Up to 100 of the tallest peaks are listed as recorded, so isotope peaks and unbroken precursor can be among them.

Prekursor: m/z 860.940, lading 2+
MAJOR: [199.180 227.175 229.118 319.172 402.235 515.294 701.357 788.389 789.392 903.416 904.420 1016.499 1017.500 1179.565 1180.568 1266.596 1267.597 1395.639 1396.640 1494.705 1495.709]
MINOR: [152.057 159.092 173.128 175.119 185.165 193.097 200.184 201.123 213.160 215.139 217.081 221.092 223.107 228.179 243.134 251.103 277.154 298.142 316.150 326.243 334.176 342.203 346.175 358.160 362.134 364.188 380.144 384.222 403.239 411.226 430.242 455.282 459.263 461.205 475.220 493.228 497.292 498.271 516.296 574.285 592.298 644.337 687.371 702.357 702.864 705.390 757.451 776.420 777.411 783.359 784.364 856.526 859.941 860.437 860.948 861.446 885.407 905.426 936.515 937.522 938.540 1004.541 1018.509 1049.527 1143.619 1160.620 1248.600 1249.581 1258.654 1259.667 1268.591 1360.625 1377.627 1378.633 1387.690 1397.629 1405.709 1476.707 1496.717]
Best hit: LIVESYLDSGEPVGSR (prob. 0.99)
Modified residues: none; Molecular formula: C75H121N19O27; Share of listed intensity explained: 76%; Bonds covered: 12 of 15; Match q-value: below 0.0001; Precursor neutral mass: 1719.865 Da; Residues whose order the peaks leave open: P12-V13, G14-S15
Peaks accounted for: 175.119 (y1 +R) | 319.172 (y3 +GS) | 515.294 (y5 +PV) | 644.337 (y6 +E) | 701.357 (y7 +G) | 788.389 (y8 +S) | 903.416 (y9 +D) | 1016.499 (y10 +L) | 1179.565 (y11 +Y) | 1266.596 (y12 +S) | 1395.639 (y13 +E) | 1494.705 (y14 +V) | 227.175 (b2 +LI) | 326.243 (b3 +V) | 455.282 (b4 +E) | 498.271 (y5-NH3) | 885.407 (y9-H2O) | 1377.627 (y13-H2O) | 1476.707 (y14-H2O) | 687.371 (b6-H2O) | 199.180 (a2) | 185.165 (internal IV-CO) | 201.123 (internal VE-CO) | 213.160 (internal IV) | 217.081 (internal ES) | 223.107 (internal SY-CO) | 229.118 (internal VE) | 251.103 (internal SY) | 277.154 (internal YL) | 298.142 (internal VES-H2O) | 316.150 (internal VES) | 342.203 (internal IVE) | 346.175 (internal SYL-H2O) | 362.134 (internal ESY-H2O) | 364.188 (internal SYL) | 380.144 (internal ESY) | 493.228 (internal ESYL) | 200.184 (a2 M+1) | 228.179 (b2 M+1) | 516.296 (y5 M+1) | 702.357 (y7 M+1) | 789.392 (y8 M+1) | 904.420 (y9 M+1) | 905.426 (y9 M+2) | 1017.500 (y10 M+1) | 1018.509 (y10 M+2) | 1180.568 (y11 M+1) | 1267.597 (y12 M+1) | 1268.591 (y12 M+2) | 1378.633 (y13-H2O M+1) | 1396.640 (y13 M+1) | 1495.709 (y14 M+1) | 1496.717 (y14 M+2)
Likely also present: GYLEDGTEVEIIPSAK (2+, m/z 860.93): 221.092 (b2) | 334.176 (b3) | 402.235 (y4) | 1143.619 (y11) | 1258.654 (y12) | 1387.690 (y13)

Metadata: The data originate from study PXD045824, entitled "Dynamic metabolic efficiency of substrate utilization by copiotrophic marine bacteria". The study's record names Alteromonas macleodii and Ruegeria pomeroyi DSS-3. The sample: strain: DSS-3; material: cells; medium: glucose + acetate. Digestion of the proteins employed trypsin. The experiment used Orbitrap Fusion as its mass spectrometer.